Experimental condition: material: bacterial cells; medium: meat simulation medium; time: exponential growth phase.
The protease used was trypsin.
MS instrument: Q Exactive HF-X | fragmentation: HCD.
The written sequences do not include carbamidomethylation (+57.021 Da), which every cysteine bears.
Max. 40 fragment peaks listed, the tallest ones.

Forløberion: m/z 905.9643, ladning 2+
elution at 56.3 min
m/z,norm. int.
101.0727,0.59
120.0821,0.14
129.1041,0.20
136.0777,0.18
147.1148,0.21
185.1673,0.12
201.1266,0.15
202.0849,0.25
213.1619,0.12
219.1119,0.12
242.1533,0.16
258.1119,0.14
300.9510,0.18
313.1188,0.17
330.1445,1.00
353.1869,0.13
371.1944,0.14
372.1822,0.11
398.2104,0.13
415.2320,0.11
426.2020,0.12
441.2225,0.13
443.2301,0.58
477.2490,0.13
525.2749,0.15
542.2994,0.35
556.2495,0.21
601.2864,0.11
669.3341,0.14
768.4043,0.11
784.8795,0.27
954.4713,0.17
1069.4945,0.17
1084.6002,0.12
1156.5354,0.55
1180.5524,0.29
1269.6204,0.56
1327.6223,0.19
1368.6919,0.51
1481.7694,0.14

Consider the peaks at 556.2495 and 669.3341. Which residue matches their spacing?
Gap 113.0846: leucine or isoleucine (L/I), residue mass 113.0841.

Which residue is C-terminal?
K, that is, lysine.

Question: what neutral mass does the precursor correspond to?
Computed: 1809.914 Da. Method: (m/z − 1.00728) × 2.

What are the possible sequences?
1) SNQIVISDADVIDYMK | 99%

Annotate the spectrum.
147.1148 -> y1 +K, 441.2225 -> y3 +YM, 556.2495 -> y4 +D, 669.3341 -> y5 +I, 768.4043 -> y6 +V, 954.4713 -> y8 +AD, 1069.4945 -> y9 +D, 1156.5354 -> y10 +S, 1269.6204 -> y11 +I, 1368.6919 -> y12 +V, 1481.7694 -> y13 +I, 202.0849 -> b2 +SN, 330.1445 -> b3 +Q, 443.2301 -> b4 +I, 542.2994 -> b5 +V, 129.1041 -> y1-H2O, 313.1188 -> b3-NH3, 426.2020 -> b4-NH3, 525.2749 -> b5-NH3, 415.2320 -> a4, 185.1673 -> int IV-CO, 201.1266 -> int IS, 213.1619 -> int IV, 242.1533 -> int QI, 101.0727 -> Imm-Q, 136.0777 -> Imm-Y

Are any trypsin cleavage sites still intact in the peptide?
Count: 0.